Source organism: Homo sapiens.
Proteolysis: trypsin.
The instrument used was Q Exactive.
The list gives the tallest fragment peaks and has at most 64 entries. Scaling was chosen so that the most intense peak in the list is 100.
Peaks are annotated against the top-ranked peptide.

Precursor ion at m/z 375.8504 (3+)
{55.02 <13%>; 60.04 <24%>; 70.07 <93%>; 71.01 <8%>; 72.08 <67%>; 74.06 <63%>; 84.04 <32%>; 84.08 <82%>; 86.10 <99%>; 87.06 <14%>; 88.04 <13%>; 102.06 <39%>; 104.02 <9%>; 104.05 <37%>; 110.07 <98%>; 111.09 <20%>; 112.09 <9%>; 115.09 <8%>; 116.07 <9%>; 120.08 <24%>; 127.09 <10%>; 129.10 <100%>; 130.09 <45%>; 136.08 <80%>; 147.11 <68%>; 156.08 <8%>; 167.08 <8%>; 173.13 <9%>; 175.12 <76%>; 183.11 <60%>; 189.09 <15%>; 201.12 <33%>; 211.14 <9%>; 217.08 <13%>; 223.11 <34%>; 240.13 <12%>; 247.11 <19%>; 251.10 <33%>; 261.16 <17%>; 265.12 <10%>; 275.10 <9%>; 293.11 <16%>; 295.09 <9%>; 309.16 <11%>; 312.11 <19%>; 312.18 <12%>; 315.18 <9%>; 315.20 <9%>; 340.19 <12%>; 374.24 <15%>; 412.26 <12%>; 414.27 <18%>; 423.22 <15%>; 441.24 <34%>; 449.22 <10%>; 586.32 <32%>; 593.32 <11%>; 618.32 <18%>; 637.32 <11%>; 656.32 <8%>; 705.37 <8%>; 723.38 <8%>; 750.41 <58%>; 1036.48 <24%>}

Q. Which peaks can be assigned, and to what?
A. 147.11 is y1 | 74.06 is y1^2 | 261.16 is y3 | 374.24 is y4 | 586.32 is y6 | 723.38 is y7 | 449.22 is y8^2 | 129.10 is y1-18 | 130.09 is y1-17 | 705.37 is y7-18 | 102.06 is a1 | 201.12 is a2 | 70.07 is imm. P | 72.08 is imm. V | 84.04 is imm. E-18 | 84.08 is imm. K-17 | 86.10 is imm. L/I | 88.04 is imm. D | 110.07 is imm. H

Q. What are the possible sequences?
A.
* EVC(+71.04)HPDIGGK (confidence 99%)

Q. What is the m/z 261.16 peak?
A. m/z 261.16 corresponds to y3, i.e. the last 3 residues (GGK), charge 1+.

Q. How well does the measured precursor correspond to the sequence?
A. That is an error of +0.8 ppm, since the calculated m/z is 375.8501.

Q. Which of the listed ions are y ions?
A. y1, y3, y4, y6, y7 and y8.